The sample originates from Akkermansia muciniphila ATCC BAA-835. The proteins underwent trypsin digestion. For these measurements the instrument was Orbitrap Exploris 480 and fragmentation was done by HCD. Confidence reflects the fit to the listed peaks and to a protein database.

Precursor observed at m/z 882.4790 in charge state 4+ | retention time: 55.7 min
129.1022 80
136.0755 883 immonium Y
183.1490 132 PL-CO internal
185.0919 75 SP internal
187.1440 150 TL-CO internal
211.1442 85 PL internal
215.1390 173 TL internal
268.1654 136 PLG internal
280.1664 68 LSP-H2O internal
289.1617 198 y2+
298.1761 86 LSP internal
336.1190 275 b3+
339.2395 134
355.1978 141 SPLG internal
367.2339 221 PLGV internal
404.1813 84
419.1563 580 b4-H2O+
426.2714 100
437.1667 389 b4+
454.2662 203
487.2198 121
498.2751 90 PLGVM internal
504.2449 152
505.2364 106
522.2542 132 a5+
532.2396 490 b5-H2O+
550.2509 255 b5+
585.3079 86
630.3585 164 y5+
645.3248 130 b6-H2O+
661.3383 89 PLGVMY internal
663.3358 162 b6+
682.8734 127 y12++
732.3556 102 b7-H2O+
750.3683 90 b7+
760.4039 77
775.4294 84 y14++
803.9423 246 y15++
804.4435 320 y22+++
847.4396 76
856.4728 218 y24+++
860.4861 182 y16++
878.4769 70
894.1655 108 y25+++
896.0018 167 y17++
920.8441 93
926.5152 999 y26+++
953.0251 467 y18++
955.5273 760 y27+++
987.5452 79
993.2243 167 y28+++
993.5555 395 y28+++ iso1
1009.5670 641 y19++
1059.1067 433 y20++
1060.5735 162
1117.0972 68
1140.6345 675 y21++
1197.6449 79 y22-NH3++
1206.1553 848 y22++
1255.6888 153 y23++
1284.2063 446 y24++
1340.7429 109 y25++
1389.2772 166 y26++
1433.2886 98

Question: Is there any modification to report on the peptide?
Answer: No.

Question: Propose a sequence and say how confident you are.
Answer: DGYTLLSPLGVMYVLNALGGKHGIGRVDIVENR
Posterior probability: 99%